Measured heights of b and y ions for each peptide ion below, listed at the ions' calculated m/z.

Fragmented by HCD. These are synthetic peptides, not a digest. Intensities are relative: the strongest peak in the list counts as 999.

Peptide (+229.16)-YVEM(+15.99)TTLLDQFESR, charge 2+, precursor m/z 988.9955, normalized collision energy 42
- 175.119 | 340 <y1>
- 262.151 | 619 <y2>
- 391.194 | 40 <y3>
- 393.234 | 999 <b1>
- 492.302 | 390 <b2>
- 538.262 | 70 <y4>
- 621.345 | 320 <b3>
- 666.321 | 659 <y5>
- 768.380 | 20 <b4>
- 781.348 | 50 <y6>
- 869.428 | 10 <b5>
- 894.432 | 30 <y7>
- 970.475 | 20 <b6>
- 1007.516 | 60 <y8>
- 1108.563 | 140 <y9>
- 1209.611 | 40 <y10>

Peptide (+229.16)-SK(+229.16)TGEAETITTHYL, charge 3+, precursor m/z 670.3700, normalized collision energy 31
- 295.165 | 166 <y2>
- 432.224 | 250 <y3>
- 516.808 | 83 <b6 2+>
- 581.329 | 333 <b7 2+>
- 631.853 | 999 <b8 2+>
- 688.395 | 666 <b9 2+>
- 738.919 | 749 <b10 2+>
- 789.443 | 916 <b11 2+>
- 857.972 | 83 <b12 2+>

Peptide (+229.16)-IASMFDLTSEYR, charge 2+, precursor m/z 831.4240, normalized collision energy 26
- 175.119 | 220 <y1>
- 338.182 | 619 <y2>
- 343.254 | 549 <b1>
- 414.291 | 230 <b2>
- 501.323 | 110 <b3>
- 632.364 | 130 <b4>
- 655.305 | 80 <y5>
- 768.389 | 999 <y6>
- 779.432 | 60 <b5>
- 883.416 | 120 <y7>
- 894.459 | 949 <b6>
- 1007.543 | 120 <b7>
- 1030.484 | 110 <y8>
- 1108.591 | 110 <b8>
- 1161.525 | 90 <y9>
- 1248.557 | 250 <y10>
- 1319.594 | 579 <y11>
- 1324.666 | 380 <b10>
- 1487.729 | 120 <b11>

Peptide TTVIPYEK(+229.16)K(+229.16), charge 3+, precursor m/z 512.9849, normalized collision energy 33
- 203.103 | 40 <b2>
- 302.171 | 70 <b3>
- 367.270 | 20 <y2 2+>
- 376.276 | 40 <y1>
- 415.255 | 10 <b4>
- 431.792 | 30 <y3 2+>
- 512.308 | 130 <b5>
- 513.323 | 240 <y4 2+>
- 561.850 | 999 <y5 2+>
- 618.392 | 120 <y6 2+>
- 667.926 | 70 <y7 2+>

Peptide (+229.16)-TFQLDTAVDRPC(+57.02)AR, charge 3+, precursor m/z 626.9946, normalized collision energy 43
- 175.119 | 889 <y1>
- 246.156 | 110 <y2>
- 252.123 | 50 <y4 2+>
- 330.174 | 909 <y5 2+>
- 331.218 | 480 <b1>
- 406.187 | 80 <y3>
- 472.740 | 70 <y8 2+>
- 478.286 | 719 <b2>
- 503.239 | 999 <y4>
- 523.264 | 809 <y9 2+>
- 580.777 | 50 <y10 2+>
- 606.345 | 929 <b3>
- 637.320 | 40 <y11 2+>
- 659.341 | 200 <y5>
- 701.349 | 40 <y12 2+>
- 719.429 | 190 <b4>
- 774.883 | 80 <y13 2+>
- 817.414 | 40 <b12 2+>
- 834.456 | 480 <b5>
- 935.504 | 90 <b6>
- 1006.541 | 60 <b7>

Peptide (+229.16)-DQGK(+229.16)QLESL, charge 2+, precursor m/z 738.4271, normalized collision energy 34
- 132.102 | 20 <y1>
- 219.134 | 40 <y2>
- 345.197 | 450 <b1>
- 444.271 | 170 <b4 2+>
- 473.256 | 130 <b2>
- 508.300 | 549 <b5 2+>
- 530.277 | 60 <b3>
- 564.843 | 490 <b6 2+>
- 629.364 | 999 <b7 2+>
- 672.880 | 340 <b8 2+>
- 887.535 | 20 <b4>
- 946.577 | 40 <y6>
- 1003.599 | 80 <y7>
- 1015.594 | 20 <b5>
- 1131.657 | 110 <y8>

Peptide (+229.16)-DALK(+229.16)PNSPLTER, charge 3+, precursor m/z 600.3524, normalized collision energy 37
- 175.119 | 829 <y1>
- 304.162 | 50 <y2>
- 345.197 | 390 <b1>
- 405.209 | 50 <y3>
- 416.234 | 220 <b2>
- 443.792 | 999 <b4 2+>
- 457.241 | 20 <y8 2+>
- 492.318 | 20 <b5 2+>
- 518.293 | 20 <y4>
- 529.318 | 230 <b3>
- 549.340 | 310 <b6 2+>
- 592.856 | 609 <b7 2+>
- 615.346 | 180 <y5>
- 635.869 | 160 <y9 2+>
- 641.382 | 60 <b8 2+>
- 692.411 | 90 <y10 2+>
- 697.924 | 290 <b9 2+>
- 702.378 | 100 <y6>
- 727.930 | 430 <y11 2+>
- 748.448 | 130 <b10 2+>
- 812.969 | 300 <b11 2+>
- 816.421 | 50 <y7>
- 886.576 | 50 <b4>
- 913.474 | 609 <y8>
- 1097.672 | 10 <b6>
- 1184.704 | 10 <b7>
- 1270.732 | 10 <y9>